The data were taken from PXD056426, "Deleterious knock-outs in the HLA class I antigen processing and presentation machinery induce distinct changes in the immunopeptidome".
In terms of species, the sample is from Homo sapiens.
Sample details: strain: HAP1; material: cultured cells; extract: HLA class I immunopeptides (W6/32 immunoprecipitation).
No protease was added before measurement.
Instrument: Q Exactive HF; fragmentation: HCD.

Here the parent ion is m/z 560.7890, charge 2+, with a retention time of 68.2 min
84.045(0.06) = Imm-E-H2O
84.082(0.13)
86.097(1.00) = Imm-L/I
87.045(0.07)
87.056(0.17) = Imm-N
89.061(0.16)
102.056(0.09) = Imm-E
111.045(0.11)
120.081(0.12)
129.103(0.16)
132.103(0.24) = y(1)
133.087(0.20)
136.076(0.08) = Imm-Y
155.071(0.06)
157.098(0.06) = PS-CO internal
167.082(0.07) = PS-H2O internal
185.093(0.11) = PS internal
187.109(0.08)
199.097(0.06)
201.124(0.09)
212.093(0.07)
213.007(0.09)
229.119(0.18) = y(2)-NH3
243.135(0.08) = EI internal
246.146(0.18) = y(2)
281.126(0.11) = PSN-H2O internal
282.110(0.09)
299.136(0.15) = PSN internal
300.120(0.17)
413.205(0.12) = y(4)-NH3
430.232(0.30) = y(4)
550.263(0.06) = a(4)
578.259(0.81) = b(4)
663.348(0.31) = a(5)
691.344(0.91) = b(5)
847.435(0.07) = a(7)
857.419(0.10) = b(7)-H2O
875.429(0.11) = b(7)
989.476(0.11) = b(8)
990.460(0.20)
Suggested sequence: REYEIPSNL
Reliability: 99%
Formula: C49H77N13O17
Calculated mass: 1119.5560 Da
Precursor mass error: +6.6 ppm
Bonds covered: 4 of 8
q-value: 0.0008
Observed mass: 1119.563 Da
Stretches of unproven order: R1-E4, P6-S7